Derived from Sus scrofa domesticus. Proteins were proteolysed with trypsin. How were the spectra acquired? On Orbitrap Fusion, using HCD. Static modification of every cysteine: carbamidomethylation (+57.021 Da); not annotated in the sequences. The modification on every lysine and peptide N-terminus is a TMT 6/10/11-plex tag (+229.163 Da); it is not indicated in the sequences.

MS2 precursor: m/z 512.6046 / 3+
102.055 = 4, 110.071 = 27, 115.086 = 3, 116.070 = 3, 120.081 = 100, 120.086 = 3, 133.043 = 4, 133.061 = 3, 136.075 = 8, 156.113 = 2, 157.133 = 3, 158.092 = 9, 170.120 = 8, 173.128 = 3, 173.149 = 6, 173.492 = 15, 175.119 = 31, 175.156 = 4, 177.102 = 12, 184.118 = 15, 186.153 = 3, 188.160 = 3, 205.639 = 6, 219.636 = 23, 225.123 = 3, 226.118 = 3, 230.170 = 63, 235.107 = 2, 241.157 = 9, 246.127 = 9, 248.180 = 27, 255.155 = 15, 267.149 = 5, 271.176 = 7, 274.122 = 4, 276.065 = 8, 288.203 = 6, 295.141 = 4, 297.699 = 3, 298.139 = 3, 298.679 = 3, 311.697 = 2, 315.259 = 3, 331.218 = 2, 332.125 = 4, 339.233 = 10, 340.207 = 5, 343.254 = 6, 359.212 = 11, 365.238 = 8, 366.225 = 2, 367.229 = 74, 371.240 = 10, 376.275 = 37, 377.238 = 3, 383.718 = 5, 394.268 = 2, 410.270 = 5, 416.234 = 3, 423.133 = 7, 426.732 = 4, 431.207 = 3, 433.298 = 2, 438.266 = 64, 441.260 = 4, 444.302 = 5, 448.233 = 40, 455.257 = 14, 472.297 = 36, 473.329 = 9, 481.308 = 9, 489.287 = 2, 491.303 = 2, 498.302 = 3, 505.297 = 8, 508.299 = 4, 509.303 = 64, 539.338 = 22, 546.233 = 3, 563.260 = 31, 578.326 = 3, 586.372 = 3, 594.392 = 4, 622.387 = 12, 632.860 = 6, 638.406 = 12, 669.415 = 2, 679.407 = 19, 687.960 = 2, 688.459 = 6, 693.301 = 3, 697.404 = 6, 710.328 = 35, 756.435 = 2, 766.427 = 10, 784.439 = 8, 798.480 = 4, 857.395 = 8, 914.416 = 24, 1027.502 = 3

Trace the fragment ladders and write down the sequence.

The precursor has m/z 512.6046 and charge 3+, which gives a neutral mass of 1534.792 Da.

In the y series, reading runs from the C-terminus and begins at water plus a proton (19.018):
y1 175.119: +156.101 = R
y2 288.203: +113.084 = L/I
y3 448.233: +160.030 = C(+57.02)
y4 563.260: +115.027 = D
y5 710.328: +147.068 = F
y6 857.395: +147.067 = F
y7 914.416: +57.021 = G
y8 1027.502: +113.086 = L/I
Remainder from the last y ion to MH+: 508.30 = residues left unassigned

Reading the b ions from the N-terminus, with a proton (1.007) as the start:
b1 367.229: +366.222 = H with the terminal +229.16
b2 438.266: +71.037 = A
b3 509.303: +71.037 = A
b4 622.387: +113.084 = L/I
b5 679.407: +57.020 = G

Peptide match HAALGFFDCLR; calc. mass 1534.792 Da. The ladders do not distinguish L from I.

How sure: very high, 99%
Assignments: 175.119 = y1 | 288.203 = y2 | 448.233 = y3 | 563.260 = y4 | 710.328 = y5 | 857.395 = y6 | 914.416 = y7 | 1027.502 = y8 | 367.229 = b1 | 184.118 = b1^2+ | 438.266 = b2 | 219.636 = b2^2+ | 509.303 = b3 | 255.155 = b3^2+ | 622.387 = b4 | 311.697 = b4^2+ | 679.407 = b5 | 340.207 = b5^2+ | 158.092 = y1-NH3 | 271.176 = y2-NH3 | 431.207 = y3-NH3 | 546.233 = y4-NH3 | 693.301 = y5-NH3 | 339.233 = a1 | 410.270 = a2 | 481.308 = a3 | 594.392 = a4 | 246.127 = internal CL-CO | 274.122 = internal CL | 276.065 = internal DC | 423.133 = internal FDC | 110.071 = H immonium | 120.081 = F immonium | 133.043 = C(cam) immonium | 230.170 = intact tag